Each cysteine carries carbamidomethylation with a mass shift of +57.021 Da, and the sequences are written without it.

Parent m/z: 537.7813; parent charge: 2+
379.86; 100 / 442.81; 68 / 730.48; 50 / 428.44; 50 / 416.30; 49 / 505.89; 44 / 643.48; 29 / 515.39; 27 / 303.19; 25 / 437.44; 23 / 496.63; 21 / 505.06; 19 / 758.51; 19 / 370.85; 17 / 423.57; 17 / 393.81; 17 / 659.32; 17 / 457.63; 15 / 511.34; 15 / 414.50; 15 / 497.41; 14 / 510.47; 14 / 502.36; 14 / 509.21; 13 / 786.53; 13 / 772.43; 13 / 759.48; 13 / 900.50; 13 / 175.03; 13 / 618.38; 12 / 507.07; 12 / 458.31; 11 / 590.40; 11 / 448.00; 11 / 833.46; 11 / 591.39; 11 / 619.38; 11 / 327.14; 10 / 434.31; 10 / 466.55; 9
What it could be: {"GS(fo)TASQVLQR": 0.50, "GST(fo)ASQVLQR": 0.20, "(fo)-GSTASQVLQR": 0.15}
Positional isomers that this scan does not fully resolve.
Neutral mass: 1073.548 Da
Assignments for the leading candidate: 175.03 -> y_1; 303.19 -> y_2; 327.14 -> b_4-18; 416.30 -> y_3; 442.81 -> y_8-18^2+; 515.39 -> y_4; 643.48 -> y_5; 659.32 -> b_7; 730.48 -> y_6; 772.43 -> b_8; 900.50 -> b_9

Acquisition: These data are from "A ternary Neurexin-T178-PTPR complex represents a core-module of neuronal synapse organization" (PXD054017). The study covers Mus musculus and Rattus norvegicus. Sample details: material: brain membrane fraction; treatment: affinity purification with anti-NRX1-3; method: Orbitrap Elite, CID top10. Enzyme used for proteolysis: trypsin. The fragmentation method was CID. The fragment scans are low resolution (about ±0.5 m/z).